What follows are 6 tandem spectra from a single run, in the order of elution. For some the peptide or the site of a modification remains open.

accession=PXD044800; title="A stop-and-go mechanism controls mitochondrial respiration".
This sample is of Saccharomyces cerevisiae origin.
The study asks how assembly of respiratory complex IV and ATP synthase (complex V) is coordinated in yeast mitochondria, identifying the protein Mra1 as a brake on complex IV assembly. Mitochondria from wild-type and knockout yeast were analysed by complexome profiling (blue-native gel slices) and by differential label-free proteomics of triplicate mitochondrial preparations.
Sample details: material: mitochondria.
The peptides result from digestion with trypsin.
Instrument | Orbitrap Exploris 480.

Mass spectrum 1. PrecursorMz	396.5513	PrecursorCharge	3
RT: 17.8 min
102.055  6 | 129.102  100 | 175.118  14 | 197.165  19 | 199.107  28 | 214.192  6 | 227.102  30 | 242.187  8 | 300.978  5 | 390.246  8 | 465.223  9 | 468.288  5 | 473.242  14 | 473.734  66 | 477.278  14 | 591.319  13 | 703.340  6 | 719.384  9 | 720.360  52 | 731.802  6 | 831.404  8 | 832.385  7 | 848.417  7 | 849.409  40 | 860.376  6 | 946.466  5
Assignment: KIPEQ(deam)NSSKR, 95%
Matched peaks: y8 2+ = 473.734 | y6 = 720.360 | y7 = 849.409 | internal PE = 227.102 | internal PE-CO = 199.107 | y4 = 477.278 | y1 = 175.118 | y5 = 591.319 | y8-NH3 2+ = 465.223 | b2 = 242.187 | y3 = 390.246 | y7-H2O = 831.404 | y7-NH3 = 832.385 | imm. E = 102.055 | a2 = 214.192 | y6-NH3 = 703.340 | y8 = 946.466 | b4 = 468.288

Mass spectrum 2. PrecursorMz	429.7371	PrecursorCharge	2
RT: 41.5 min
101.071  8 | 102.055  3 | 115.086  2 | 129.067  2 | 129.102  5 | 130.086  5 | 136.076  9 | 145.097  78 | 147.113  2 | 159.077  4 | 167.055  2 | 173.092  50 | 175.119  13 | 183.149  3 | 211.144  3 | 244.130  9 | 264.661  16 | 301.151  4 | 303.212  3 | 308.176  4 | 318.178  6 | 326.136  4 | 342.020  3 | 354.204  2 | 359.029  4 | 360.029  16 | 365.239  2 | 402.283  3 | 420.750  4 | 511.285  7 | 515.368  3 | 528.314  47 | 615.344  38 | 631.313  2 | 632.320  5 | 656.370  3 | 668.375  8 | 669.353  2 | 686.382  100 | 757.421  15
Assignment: TAASPIE(me)R, 90%
Matched peaks: y6 = 686.382 | a2 = 145.097 | b2 = 173.092 | y4 = 528.314 | y5 = 615.344 | y4 2+ = 264.661 | y7 = 757.421 | y1 = 175.119 | b3 = 244.130 | y6-H2O = 668.375 | y4-NH3 = 511.285 | y2 = 318.178 | internal AS = 159.077 | y5 2+ = 308.176 | y2-NH3 = 301.151 | internal PI = 211.144 | internal PI-CO = 183.149 | internal PIE(me) = 354.204 | y6-NH3 = 669.353

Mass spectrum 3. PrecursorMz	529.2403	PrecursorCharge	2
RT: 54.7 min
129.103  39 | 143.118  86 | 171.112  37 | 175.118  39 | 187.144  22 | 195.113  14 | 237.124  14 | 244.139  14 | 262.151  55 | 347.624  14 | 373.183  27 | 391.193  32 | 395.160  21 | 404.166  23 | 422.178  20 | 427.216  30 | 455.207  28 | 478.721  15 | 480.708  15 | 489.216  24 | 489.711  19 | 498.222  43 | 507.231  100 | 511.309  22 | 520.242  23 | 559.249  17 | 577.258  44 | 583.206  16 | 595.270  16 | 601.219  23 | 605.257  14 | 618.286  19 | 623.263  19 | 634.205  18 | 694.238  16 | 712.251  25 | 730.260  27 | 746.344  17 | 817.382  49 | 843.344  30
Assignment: TLLEGEESR and an aluminium ion in place of three protons (+23.958 Da), position not fixed by the fragments, 90%
Matched peaks: y2 = 262.151 | y5 = 577.258 | y1 = 175.118 | y3 = 391.193 | y7 = 843.344 | y6 = 730.260 | y3-H2O = 373.183 | y6-H2O = 712.251 | y4 = 520.242 | a2 = 187.144 | y7 2+ = 422.178 | y5-H2O = 559.249 | y8 2+ = 478.721 | y2-H2O = 244.139

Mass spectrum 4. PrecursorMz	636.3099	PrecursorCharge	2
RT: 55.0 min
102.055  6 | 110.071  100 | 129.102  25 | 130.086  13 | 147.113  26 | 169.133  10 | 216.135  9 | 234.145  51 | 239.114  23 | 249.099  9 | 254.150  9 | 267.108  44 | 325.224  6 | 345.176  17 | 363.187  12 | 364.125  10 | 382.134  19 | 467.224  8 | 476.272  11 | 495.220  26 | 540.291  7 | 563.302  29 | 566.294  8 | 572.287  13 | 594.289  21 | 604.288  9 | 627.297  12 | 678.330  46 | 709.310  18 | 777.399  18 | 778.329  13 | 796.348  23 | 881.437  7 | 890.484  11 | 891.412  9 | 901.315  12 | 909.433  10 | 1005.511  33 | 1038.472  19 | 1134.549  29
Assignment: HEDLVN(deam)SIESK, 99%
Matched peaks: imm. H = 110.071 | y2 = 234.145 | y6 = 678.330 | b2 = 267.108 | y9 = 1005.511 | y10 = 1134.549 | y5 = 563.302 | y1 = 147.113 | b4 = 495.220 | y1-H2O = 129.102 | a2 = 239.114 | b7 = 796.348 | b5 = 594.289 | b3 = 382.134 | b9 = 1038.472 | y7 = 777.399 | b6 = 709.310 | y3-H2O = 345.176 | b7-H2O = 778.329 | y1-NH3 = 130.086 | y3 = 363.187 | y8 = 890.484 | y4 = 476.272 | b3-H2O = 364.125 | b8 = 909.433 | b8-H2O = 891.412 | b2-H2O = 249.099 | y2-H2O = 216.135 | a5 = 566.294 | a4 = 467.224 | a8 = 881.437 | imm. E = 102.055

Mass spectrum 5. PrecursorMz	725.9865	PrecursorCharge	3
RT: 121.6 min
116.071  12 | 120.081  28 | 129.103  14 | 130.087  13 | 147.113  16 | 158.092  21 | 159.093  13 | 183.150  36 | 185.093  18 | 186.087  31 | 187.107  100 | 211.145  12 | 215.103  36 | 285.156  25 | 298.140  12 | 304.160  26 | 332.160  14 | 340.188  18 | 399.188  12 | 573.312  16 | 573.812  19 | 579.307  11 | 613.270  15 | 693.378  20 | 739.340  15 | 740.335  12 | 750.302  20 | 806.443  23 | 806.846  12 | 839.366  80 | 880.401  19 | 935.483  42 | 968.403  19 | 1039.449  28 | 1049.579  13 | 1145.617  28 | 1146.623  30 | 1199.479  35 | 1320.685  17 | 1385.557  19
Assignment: DVTTFLNWC(cam)AEPEH(cam)DER, 65%; DVTTFLNWC(cam)AEPEHD(cam)ER, 10%; anything else, 25%
The peaks do not settle the modification site.
Matched peaks for the leading candidate: a2 = 187.107 | y6 = 839.366 | b2 = 215.103 | y9 = 1199.479 | imm. F = 120.081 | y8 = 1039.449 | y2 = 304.160 | y1-NH3 = 158.092 | y11 2+ = 750.302 | y7 = 968.403 | y10 = 1385.557 | y4 = 613.270 | imm. W = 159.093 | y12 2+ = 806.846 | b4-H2O = 399.188 | b3-H2O = 298.140

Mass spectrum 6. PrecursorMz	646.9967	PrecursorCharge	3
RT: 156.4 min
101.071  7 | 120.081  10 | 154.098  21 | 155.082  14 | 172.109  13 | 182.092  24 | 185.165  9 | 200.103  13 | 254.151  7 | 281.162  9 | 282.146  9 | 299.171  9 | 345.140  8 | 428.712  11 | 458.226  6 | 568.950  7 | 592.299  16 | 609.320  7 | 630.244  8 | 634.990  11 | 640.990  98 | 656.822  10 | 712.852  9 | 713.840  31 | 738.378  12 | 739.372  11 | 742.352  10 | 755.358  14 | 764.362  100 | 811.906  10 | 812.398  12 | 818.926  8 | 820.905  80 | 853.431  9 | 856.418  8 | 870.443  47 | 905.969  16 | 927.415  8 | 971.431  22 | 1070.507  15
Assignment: QAVITNELVDIITGASSLG and a potassium ion in place of a proton (+37.956 Da), position not fixed by the fragments, 40%; anything else, 60%
Matched peaks: parent-H2O 3+ = 640.990 | b2-H2O = 182.092 | y10 = 971.431 | y7 = 592.299 | y11 = 1070.507 | a2 = 172.109 | b2 = 200.103 | b7-H2O = 738.378 | b7-NH3 = 739.372 | b3-H2O = 281.162 | b3 = 299.171 | b3-NH3 = 282.146 | internal TNE = 345.140 | a1 = 101.071 | internal ITNE = 458.226